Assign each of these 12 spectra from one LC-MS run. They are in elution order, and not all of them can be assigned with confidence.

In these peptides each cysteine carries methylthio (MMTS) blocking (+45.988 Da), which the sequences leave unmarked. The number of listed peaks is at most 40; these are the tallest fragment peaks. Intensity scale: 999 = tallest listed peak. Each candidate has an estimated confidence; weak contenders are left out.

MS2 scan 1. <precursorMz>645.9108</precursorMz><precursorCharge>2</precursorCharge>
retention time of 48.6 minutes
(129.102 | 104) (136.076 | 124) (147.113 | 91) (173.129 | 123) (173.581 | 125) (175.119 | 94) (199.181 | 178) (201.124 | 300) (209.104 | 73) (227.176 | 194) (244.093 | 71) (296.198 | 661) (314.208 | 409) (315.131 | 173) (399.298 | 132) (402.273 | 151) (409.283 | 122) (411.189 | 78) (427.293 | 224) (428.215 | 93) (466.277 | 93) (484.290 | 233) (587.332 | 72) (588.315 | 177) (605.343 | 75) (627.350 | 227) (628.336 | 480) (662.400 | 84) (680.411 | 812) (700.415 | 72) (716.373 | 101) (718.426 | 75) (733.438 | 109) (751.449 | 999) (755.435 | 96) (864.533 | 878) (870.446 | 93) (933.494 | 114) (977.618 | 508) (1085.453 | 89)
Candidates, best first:
1. LSILIAPVHTVK (99%)
Intensity explained: 70%; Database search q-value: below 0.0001
Marked peaks: 147.11: y1; 484.29: y4; 680.41: y6; 751.45: y7; 864.53: y8; 977.62: y9; 201.12: b2; 314.21: b3; 427.29: b4; 129.10: y1-H2O; 466.28: y4-H2O; 662.40: y6-H2O; 733.44: y7-H2O; 296.20: b3-H2O; 409.28: b4-H2O; 173.13: a2; 399.30: a4; 199.18: int. IL-CO; 227.18: int. IL

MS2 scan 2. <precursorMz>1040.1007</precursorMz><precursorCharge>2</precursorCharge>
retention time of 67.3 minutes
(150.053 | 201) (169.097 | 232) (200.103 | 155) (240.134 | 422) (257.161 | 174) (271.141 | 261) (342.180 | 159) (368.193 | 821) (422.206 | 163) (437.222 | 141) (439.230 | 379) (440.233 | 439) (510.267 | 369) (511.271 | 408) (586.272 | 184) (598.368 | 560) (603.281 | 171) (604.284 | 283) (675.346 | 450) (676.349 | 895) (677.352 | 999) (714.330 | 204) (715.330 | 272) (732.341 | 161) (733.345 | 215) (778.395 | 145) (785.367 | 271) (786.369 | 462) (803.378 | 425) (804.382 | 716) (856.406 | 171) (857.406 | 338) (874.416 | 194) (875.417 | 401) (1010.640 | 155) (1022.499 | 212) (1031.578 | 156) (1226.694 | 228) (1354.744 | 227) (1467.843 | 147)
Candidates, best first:
1. KLQNQLQTDLSVIPVINR (90%)
Intensity explained: 18%; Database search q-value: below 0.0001
Marked peaks: 598.37: y5; 1010.64: y9; 1226.69: y11; 1354.74: y12; 1467.84: y13; 676.35: b12-NH3^2+; 1031.58: p-NH3^2+

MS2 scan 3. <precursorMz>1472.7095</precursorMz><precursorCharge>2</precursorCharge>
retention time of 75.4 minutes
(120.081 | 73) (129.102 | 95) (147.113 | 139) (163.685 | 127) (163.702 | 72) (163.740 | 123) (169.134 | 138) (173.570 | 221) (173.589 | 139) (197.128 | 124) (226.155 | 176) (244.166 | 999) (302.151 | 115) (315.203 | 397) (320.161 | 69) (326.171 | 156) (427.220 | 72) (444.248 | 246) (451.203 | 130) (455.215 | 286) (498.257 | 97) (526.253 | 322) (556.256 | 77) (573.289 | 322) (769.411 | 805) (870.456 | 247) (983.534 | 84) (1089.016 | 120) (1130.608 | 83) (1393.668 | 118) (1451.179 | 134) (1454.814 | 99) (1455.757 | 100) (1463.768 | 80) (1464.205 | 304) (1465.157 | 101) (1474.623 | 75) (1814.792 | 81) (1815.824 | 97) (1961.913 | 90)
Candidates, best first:
1. ATFMVGSYGPRPEEYEFLTPVEEAPK (90%)
Intensity explained: 77%; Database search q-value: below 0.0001
Marked peaks: 147.11: y1; 244.17: y2; 315.20: y3; 444.25: y4; 573.29: y5; 769.41: y7; 870.46: y8; 983.53: y9; 1130.61: y10; 320.16: b3; 451.20: b4; 1393.67: b13; 1814.79: b16; 129.10: y1-H2O; 226.16: y2-H2O; 427.22: y4-NH3; 556.26: y5-NH3; 302.15: b3-H2O; 1464.21: p-NH3^2+; 169.13: int. PV-CO; 197.13: int. PV; 326.17: int. PVE; 455.22: int. PVEE; 526.25: int. PVEEA; 120.08: imm F

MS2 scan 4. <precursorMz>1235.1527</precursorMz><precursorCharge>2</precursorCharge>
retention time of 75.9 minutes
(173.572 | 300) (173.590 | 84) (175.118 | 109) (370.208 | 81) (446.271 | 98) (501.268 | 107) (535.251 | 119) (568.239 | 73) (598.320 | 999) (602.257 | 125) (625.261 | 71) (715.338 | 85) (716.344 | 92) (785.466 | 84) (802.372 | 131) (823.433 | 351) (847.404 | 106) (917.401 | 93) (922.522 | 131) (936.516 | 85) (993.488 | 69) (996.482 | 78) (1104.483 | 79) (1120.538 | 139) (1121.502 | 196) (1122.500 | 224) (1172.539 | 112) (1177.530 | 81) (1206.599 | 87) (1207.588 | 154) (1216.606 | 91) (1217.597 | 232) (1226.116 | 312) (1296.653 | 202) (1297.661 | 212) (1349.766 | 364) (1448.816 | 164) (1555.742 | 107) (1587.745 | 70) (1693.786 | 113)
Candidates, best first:
1. ATYLNSFSHVGTGIVHAINNVVR (60%)
Marked peaks: 175.12: y1; 785.47: y7; 922.52: y8; 1349.77: y13; 1448.82: y14; 1120.54: b10; 716.34: b14-NH3^2+
Further peaks fit a co-eluting peptide: FVDGLMIHSGDPVNYYVDTAVR, 2+, precursor 1234.61. Ions: 446.27: y4; 823.43: y7; 1172.54: b11; 1296.65: y11; 1555.74: y14

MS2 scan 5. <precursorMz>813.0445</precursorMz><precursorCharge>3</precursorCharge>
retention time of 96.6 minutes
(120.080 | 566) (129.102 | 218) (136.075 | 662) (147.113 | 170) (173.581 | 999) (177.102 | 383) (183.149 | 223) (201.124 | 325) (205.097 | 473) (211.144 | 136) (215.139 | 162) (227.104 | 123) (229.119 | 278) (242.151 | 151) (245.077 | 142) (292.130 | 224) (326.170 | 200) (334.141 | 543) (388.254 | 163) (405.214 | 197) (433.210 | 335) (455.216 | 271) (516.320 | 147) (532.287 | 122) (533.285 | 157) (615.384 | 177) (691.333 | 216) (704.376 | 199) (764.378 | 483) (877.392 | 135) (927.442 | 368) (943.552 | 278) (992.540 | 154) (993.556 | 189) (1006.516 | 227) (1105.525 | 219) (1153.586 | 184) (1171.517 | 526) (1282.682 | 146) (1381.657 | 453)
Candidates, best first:
1. GFEVVYMTEPIDEYCVQQLK (99%)
Intensity explained: 71%; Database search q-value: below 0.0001
Marked peaks: 147.11: y1; 388.25: y3; 516.32: y4; 615.38: y5; 764.38: y6; 1171.52: y9; 691.33: y11^2+; 205.10: b2; 334.14: b3; 433.21: b4; 532.29: b5; 927.44: b8; 1381.66: b12; 129.10: y1-H2O; 177.10: a2; 405.21: a4; 183.15: int. PI-CO; 201.12: int. EV-CO; 211.14: int. PI; 227.10: int. EP; 229.12: int. EV; 242.15: int. QL; 245.08: int. DE; 326.17: int. PID; 455.22: int. EPID; 120.08: imm F; 136.08: imm Y

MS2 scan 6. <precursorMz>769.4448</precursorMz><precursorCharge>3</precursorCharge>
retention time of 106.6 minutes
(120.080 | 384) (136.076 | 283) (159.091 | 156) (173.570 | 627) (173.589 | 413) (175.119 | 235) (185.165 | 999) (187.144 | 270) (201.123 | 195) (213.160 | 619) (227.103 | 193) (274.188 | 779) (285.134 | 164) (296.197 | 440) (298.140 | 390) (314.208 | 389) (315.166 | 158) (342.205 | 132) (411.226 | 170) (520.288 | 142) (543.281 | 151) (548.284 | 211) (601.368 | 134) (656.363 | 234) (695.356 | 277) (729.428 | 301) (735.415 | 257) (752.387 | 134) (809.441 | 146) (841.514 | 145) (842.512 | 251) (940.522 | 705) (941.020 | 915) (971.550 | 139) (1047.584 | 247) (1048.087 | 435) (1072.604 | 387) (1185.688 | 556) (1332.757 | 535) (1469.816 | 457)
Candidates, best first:
1. LVTLPEAIHFLTEIQVLDVR (99%)
Intensity explained: 78%; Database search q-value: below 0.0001
Marked peaks: 175.12: y1; 274.19: y2; 601.37: y5; 729.43: y6; 842.51: y7; 971.55: y8; 1072.60: y9; 1185.69: y10; 1332.76: y11; 1469.82: y12; 735.42: y12^2+; 940.52: y16^2+; 1047.58: y18^2+; 213.16: b2; 314.21: b3; 296.20: b3-H2O; 185.17: a2; 201.12: int. VT; 227.10: int. PE; 285.13: int. HF; 298.14: int. PEA; 411.23: int. LPEA; 548.28: int. PEAIH; 695.36: int. PEAIHF; 120.08: imm F; 941.02: y16^2+ 13C; 1048.09: y18^2+ 13C

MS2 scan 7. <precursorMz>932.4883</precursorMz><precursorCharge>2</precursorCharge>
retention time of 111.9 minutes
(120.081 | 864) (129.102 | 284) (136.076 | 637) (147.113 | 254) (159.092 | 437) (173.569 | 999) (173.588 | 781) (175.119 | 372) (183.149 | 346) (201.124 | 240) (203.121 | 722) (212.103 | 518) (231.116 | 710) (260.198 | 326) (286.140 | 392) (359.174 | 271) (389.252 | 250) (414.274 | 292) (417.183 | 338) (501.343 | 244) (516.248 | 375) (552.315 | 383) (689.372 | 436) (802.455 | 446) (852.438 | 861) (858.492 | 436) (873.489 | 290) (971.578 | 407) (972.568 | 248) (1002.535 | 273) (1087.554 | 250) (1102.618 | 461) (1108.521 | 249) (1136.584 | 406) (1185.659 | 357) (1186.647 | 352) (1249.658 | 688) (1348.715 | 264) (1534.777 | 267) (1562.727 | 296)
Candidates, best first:
1. MVVDAVM[Oxidation]MLDELLQLK (95%)
Intensity explained: 36%; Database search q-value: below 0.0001
Marked peaks: 147.11: y1; 260.20: y2; 501.34: y4; 858.49: y7; 971.58: y8; 1102.62: y9; 1249.66: y10; 1348.72: y11; 1534.78: y13; 231.12: b2; 516.25: b5; 129.10: y1-H2O; 1185.66: y10-CH4SO; 203.12: a2; 286.14: int. VDA

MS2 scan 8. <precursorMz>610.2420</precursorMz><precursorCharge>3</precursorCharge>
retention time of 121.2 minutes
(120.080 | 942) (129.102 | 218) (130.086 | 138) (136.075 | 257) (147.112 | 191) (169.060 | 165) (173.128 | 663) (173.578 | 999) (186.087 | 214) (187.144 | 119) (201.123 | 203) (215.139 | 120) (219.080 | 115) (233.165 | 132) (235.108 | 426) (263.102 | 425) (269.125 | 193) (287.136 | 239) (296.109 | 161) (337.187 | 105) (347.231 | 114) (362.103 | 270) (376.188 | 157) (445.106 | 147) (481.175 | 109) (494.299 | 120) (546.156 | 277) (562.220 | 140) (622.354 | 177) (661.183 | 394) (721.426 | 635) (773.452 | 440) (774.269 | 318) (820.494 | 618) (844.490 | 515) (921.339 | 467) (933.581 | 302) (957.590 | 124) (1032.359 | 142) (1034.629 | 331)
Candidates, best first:
1. TVMDDFAQFLDTCCK (99%)
Intensity explained: 41%; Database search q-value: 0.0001
Marked peaks: 147.11: y1; 296.11: y2; 445.11: y3; 546.16: y4; 661.18: y5; 774.27: y6; 921.34: y7; 201.12: b2; 562.22: b5; 129.10: y1-H2O; 130.09: y1-NH3; 1032.36: y8-NH3; 173.13: a2; 362.10: int. MDD; 376.19: int. FLD; 120.08: imm F

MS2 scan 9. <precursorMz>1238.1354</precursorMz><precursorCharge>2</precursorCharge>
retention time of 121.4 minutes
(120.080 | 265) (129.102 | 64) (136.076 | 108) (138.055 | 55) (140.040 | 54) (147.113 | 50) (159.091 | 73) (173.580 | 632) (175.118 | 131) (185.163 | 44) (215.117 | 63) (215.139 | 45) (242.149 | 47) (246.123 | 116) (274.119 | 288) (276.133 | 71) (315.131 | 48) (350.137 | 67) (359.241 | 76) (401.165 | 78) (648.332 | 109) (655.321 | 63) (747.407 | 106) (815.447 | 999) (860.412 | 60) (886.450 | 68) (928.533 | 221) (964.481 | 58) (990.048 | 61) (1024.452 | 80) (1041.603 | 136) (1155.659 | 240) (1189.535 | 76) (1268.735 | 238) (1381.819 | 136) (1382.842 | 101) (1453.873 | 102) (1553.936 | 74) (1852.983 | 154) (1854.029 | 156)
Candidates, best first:
1. SWFSDPSDTALLNLLPMLDALR (90%)
Intensity explained: 57%; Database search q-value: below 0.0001
Marked peaks: 175.12: y1; 359.24: y3; 815.45: y7; 928.53: y8; 1041.60: y9; 1155.66: y10; 1268.74: y11; 1381.82: y12; 1553.94: y14; 274.12: b2; 1189.54: b11-H2O; 246.12: a2; 350.14: int. FSD; 401.17: int. PSDT; 120.08: imm F; 159.09: imm W

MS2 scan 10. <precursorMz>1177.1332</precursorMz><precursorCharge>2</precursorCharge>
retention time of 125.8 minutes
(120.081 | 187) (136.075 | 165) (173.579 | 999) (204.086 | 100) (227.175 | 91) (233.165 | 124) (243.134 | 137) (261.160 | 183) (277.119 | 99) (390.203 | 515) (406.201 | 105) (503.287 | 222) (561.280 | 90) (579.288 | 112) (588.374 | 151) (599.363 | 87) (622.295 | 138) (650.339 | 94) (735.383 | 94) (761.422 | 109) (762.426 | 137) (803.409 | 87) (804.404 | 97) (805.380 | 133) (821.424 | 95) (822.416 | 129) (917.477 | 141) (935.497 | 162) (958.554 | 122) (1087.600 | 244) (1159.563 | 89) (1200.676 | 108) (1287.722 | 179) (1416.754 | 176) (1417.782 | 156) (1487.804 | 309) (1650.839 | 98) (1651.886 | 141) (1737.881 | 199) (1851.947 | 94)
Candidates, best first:
1. LFELLSYAESIEEQLNTLLK (99%)
Intensity explained: 53%; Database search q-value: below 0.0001
Marked peaks: 588.37: y5; 958.55: y8; 1087.60: y9; 1200.68: y10; 1287.72: y11; 1416.75: y12; 1487.80: y13; 1650.84: y14; 1737.88: y15; 261.16: b2; 390.20: b3; 503.29: b4; 735.38: y13-H2O^2+; 917.48: y16-NH3^2+; 233.17: a2; 227.18: int. LL; 243.13: int. EL; 277.12: int. FE; 120.08: imm F; 136.08: imm Y

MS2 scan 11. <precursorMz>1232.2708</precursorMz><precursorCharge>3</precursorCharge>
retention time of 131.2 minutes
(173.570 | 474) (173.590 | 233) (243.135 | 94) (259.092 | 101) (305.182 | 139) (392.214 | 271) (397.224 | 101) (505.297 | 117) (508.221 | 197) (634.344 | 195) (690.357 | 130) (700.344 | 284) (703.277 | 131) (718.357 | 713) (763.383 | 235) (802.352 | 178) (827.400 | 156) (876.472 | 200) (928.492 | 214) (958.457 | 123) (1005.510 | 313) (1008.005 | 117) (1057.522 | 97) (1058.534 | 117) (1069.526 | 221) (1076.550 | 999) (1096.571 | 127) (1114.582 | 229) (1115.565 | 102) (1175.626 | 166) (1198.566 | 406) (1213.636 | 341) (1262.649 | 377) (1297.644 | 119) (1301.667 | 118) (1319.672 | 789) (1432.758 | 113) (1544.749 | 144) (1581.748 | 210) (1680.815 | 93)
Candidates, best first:
1. YWGTPIPLWVSEDLEEVVCIGSVAELEELSGTK (99%)
Intensity explained: 74%; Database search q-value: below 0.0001
Marked peaks: 305.18: y3; 392.21: y4; 505.30: y5; 634.34: y6; 763.38: y7; 876.47: y8; 1005.51: y9; 1076.55: y10; 1175.63: y11; 1262.65: y12; 1319.67: y13; 1432.76: y14; 1581.75: y15; 1680.82: y16; 508.22: b4; 718.36: b6; 928.49: b8; 1114.58: b9; 1213.64: b10; 1544.75: b13; 1058.53: y10-H2O; 1301.67: y13-H2O; 700.34: b6-H2O; 1096.57: b9-H2O; 243.14: int. LE; 259.09: int. EE; 397.22: int. PLW

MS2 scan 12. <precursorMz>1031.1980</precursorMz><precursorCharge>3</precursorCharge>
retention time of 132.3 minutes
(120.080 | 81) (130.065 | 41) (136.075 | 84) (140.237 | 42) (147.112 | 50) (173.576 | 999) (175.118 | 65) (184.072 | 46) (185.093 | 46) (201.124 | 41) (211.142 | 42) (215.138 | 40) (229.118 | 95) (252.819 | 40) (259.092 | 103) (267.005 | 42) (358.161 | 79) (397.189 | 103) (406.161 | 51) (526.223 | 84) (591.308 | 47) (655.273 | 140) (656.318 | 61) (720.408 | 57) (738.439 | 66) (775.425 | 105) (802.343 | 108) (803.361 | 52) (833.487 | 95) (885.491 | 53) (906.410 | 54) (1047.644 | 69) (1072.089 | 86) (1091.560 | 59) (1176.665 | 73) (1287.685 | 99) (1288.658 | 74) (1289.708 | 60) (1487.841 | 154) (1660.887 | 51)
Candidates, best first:
1. [Gln->pyro-Glu]-QWVEEFFPSVSLGDPTLETLLQQFGLK (90%)
Intensity explained: 31%; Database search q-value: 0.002
Marked peaks: 147.11: y1; 720.41: y6; 833.49: y7; 1176.67: y10; 1487.84: y13; 1072.09: y20^2+; 397.19: b3; 526.22: b4; 655.27: b5; 802.34: b6; 358.16: int. VEE; 406.16: int. EEF; 120.08: imm F

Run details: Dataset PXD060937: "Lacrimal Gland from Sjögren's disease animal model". Species of origin: Mus musculus. Lacrimal glands lysed in 8 M urea buffer, sonicated; 200 µg protein digested with trypsin/Lys-C on S-Trap; nanoLC (C18, 120 min gradient) on Orbitrap Fusion, DDA top-20 HCD, label-free quantitation. Experimental condition: material: lacrimal gland; strain: NOR/LtJ (NOD-derived); health: Sjögren's disease model (dry eye); time: 38 weeks of age; extract: urea lysate, S-Trap tryptic digest. The digest was prepared with trypsin. Tandem mass spectra were obtained on Orbitrap Fusion ETD by means of HCD fragmentation.